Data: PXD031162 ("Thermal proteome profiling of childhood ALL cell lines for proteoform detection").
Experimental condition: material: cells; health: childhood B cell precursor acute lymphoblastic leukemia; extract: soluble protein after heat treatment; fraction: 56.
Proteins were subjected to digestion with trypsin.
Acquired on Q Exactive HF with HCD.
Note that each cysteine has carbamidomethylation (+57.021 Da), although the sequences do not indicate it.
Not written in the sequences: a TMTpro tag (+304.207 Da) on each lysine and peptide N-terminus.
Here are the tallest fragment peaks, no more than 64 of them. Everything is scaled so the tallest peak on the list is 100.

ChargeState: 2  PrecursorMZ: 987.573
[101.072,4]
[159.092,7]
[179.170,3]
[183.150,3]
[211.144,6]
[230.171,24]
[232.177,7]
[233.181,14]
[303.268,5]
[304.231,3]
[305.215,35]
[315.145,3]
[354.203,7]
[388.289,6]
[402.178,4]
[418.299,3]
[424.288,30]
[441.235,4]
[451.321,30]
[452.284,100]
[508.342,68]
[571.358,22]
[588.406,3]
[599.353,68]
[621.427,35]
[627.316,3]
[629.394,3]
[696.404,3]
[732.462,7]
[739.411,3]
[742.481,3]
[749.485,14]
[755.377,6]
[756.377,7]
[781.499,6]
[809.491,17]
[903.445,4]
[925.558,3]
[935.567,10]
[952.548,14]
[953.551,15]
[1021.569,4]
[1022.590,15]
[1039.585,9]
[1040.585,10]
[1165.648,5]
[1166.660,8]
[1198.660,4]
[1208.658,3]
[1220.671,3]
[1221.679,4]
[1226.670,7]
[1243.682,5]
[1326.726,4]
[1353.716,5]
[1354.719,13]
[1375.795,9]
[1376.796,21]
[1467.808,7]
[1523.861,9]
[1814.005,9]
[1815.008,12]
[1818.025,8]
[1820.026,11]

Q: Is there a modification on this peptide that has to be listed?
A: Yes. What should be reported: methylation on E5.

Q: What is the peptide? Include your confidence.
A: FFPLE[+14.0157]SWQIGK, 90%

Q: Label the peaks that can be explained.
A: y(1) 451.321; y(2) 508.342; y(3) 621.427; y(4) 749.485; y(5) 935.567; y(6) 1022.590; y(7) 1165.648; y(9) 1375.795; b(1) 452.284; b(2) 599.353; b(3) 696.404; b(4) 809.491; b(5) 952.548; b(6) 1039.585; b(8) 1353.716; y(4)-NH3 732.462; b(6)-H2O 1021.569; a(1) 424.288; a(2) 571.358; a(4) 781.499; PL-CO internal 183.150; PL internal 211.144; WQ internal 315.145; PLE[+14.0157] internal 354.203; SWQ internal 402.178; PLE[+14.0157]S internal 441.235; PLE[+14.0157]SW internal 627.316; PLE[+14.0157]SWQ internal 755.377; imm Q 101.072; imm W 159.092; tag ion 305.215; b(5) M+1 953.551; b(6) M+1 1040.585

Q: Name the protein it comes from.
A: D-dopachrome decarboxylase (DDT, P30046), residues 100 to 110.

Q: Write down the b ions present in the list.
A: b1, b2, b3, b4, b5, b6 and b8.

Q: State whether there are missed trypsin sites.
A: Count: 0.

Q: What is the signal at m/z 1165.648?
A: The signal at m/z 1165.648 corresponds to y(7), namely the last 7 residues (ESWQIGK), charge 1+.